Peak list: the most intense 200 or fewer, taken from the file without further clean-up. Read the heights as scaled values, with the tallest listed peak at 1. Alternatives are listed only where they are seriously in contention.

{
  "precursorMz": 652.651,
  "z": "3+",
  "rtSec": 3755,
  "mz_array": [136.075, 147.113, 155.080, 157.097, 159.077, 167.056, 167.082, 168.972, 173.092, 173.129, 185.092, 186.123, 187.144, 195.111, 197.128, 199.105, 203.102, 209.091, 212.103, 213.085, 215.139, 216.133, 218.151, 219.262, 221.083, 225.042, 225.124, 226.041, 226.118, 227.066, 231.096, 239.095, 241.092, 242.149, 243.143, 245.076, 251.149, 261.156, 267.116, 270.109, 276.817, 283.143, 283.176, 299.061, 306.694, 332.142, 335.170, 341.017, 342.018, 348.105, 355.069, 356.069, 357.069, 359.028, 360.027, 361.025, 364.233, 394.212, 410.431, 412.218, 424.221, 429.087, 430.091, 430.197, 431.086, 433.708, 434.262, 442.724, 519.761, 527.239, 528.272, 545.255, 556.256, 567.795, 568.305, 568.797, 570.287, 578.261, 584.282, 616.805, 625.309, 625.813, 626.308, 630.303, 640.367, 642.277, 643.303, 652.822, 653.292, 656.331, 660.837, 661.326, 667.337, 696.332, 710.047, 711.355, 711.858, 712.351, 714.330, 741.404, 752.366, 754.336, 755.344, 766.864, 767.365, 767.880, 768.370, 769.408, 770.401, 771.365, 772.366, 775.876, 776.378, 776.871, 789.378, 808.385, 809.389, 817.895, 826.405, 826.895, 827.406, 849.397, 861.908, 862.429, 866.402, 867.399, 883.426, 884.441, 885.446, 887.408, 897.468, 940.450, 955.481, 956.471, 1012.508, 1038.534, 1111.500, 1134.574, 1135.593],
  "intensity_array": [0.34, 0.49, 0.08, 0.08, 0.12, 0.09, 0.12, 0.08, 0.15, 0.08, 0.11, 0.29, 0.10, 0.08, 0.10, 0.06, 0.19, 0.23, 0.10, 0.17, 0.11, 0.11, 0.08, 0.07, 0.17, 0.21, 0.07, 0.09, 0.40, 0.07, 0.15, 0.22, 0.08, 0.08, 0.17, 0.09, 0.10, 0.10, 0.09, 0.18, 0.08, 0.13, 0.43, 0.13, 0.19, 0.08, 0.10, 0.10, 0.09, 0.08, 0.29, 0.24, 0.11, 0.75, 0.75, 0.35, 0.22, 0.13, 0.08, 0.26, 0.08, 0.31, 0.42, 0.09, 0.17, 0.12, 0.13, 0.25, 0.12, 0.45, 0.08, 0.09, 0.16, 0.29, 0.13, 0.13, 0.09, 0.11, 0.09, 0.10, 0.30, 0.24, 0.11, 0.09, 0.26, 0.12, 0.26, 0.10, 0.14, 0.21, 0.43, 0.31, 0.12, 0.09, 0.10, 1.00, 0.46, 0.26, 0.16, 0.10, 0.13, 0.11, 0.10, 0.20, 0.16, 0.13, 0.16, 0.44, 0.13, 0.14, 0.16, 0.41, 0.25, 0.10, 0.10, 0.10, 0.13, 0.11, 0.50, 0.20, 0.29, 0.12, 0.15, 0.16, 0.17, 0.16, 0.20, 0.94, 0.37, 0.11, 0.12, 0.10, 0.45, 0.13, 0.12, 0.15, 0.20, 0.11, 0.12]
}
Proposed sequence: GVSVSSGTGLPDMTGSVYNK (toss-up, 60%) or something unlisted (toss-up, 40%)
Neutral mass: 1954.931 Da
Matched peaks:
  136.075 immonium Y
  147.113 y(1)
  157.097 b(2)
  216.133 a(3)
  226.118 b(3)-H2O
  243.143 y(2)-H2O
  261.156 y(2)
  412.218 b(5)-H2O
  424.221 y(3)
  556.256 y(10)++
  667.337 y(6)
  714.330 b(9)-H2O
  1111.500 y(10)

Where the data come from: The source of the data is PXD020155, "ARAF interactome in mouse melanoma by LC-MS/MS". The biological material was derived from Mus musculus. Proteolysis was carried out with trypsin. Setup: Q Exactive HF-X, HCD.